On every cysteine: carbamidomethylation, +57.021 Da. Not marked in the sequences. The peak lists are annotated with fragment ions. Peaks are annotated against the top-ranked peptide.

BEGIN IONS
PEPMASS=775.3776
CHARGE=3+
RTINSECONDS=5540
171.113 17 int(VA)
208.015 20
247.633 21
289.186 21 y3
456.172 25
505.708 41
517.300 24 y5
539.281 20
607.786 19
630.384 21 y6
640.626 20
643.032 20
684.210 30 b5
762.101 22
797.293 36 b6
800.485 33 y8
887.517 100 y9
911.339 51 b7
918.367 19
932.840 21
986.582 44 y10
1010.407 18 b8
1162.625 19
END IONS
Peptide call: CM[Oxidation]NDFLNVAEQVSGLIEVAAK (prob. 99%)
Molecular formula: C99H162N26O34S2 | Precursor mass error: -3.4 ppm | Matched intensity: 60% | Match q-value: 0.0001 | From protein: Adenylyl cyclase-associated protein (EHI_136150, C4M295) | Location: 82-102 | Protein's organism: Entamoeba histolytica | Measured neutral mass: 2323.111 Da | Residues whose order the peaks leave open: C1-F5, A9-Q11, G14-L15, E17-V18, A19-K21

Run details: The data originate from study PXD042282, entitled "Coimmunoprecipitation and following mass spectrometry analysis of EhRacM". Biological source: Entamoeba histolytica HM-1:IMSS. The sample: strain: HM-1:IMSS; material: trophozoites; genotype: HA-EhRacM overexpression; treatment: DSP crosslinking; medium: BIS medium; extract: anti-HA co-immunoprecipitation eluate. The peptides result from digestion with trypsin. Recorded on Orbitrap Fusion Lumos.